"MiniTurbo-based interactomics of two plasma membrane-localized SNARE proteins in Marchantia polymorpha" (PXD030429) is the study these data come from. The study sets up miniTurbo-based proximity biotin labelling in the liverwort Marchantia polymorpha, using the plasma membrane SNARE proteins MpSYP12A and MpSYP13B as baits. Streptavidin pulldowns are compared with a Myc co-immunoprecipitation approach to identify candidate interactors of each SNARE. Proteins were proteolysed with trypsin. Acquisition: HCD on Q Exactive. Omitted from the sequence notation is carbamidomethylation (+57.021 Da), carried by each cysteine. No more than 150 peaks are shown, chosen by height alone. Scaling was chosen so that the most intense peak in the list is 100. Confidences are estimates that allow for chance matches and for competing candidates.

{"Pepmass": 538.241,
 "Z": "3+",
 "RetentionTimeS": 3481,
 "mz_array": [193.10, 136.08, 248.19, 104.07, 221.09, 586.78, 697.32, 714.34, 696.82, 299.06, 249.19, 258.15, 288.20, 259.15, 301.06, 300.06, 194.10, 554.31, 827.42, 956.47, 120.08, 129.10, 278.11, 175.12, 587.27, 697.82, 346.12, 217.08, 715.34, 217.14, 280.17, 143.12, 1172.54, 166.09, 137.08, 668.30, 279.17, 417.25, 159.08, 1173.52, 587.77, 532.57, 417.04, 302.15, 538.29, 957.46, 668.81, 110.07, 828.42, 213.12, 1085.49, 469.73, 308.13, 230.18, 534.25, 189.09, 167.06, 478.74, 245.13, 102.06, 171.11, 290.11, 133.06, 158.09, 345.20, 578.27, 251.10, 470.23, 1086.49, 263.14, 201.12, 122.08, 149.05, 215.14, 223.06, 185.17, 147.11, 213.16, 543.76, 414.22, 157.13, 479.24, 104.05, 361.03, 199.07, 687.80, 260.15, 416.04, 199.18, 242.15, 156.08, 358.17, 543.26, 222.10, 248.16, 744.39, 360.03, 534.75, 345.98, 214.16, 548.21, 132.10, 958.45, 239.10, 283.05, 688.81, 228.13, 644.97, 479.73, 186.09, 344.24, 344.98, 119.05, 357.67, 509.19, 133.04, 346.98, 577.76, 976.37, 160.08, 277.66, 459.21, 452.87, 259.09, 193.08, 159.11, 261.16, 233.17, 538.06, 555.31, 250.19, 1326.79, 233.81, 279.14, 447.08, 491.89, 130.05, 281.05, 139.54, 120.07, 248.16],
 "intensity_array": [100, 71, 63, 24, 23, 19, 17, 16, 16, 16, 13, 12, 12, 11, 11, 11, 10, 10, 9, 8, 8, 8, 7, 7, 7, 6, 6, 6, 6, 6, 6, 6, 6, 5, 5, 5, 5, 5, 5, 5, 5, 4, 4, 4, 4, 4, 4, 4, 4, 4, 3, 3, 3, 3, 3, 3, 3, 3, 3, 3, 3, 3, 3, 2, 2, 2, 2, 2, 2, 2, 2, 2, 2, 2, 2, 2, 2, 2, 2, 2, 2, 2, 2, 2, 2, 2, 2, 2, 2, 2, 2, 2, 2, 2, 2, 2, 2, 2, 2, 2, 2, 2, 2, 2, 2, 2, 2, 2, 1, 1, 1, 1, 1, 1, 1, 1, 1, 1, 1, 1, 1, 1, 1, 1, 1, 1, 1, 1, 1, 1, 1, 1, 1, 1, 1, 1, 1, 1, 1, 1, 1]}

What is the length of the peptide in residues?
Number of residues: 13.

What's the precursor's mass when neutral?
1611.701 Da, found by subtracting 1.00728 from the m/z and multiplying the difference by 3.

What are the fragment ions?
* 175.12 = y1
* 288.20 = y2
* 417.25 = y3
* 554.31 = y4
* 277.66 = y4^2
* 714.34 = y5
* 357.67 = y5^2
* 827.42 = y6
* 414.22 = y6^2
* 956.47 = y7
* 478.74 = y7^2
* 543.26 = y8^2
* 1172.54 = y9
* 586.78 = y9^2
* 668.30 = y10^2
* 696.82 = y11^2
* 221.09 = b2
* 278.11 = b3
* 158.09 = y1-NH3
* 697.32 = y5-NH3
* 469.73 = y7-H2O^2
* 534.25 = y8-H2O^2
* 193.10 = a2
* 189.09 = SE-CO internal
* 199.07 = SE-H2O internal
* 217.08 = SE internal
* 251.10 = YS internal
* 259.09 = EE internal
* 290.11 = GYS-H2O internal
* 308.13 = GYS internal
* 346.12 = SEE internal
* 459.21 = SEEI internal
* 102.06 = Imm-E
* 110.07 = Imm-H
* 133.04 = Imm-C(cam)
* 136.08 = Imm-Y
* 137.08 = Imm-Y+i
* 194.10 = a2+i
* 222.10 = b2+i
* 470.23 = y7-H2O^2+i
* 479.24 = y7^2+i
* 534.75 = y8-H2O^2+i
* 543.76 = y8^2+i
* 555.31 = y4+i
* 587.27 = y9^2+i
* 587.77 = y9^2+2i
* 668.81 = y10^2+i
* 715.34 = y5+i

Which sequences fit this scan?
GYGYSEEICHELR
Estimated confidence: confident
Lower-ranked matches: -

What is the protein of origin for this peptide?
Protein kinase domain-containing protein (Mp_7g16360, A0AAF6C0B8), residues 114 to 126; the same sequence is also encoded elsewhere (other genes: 1).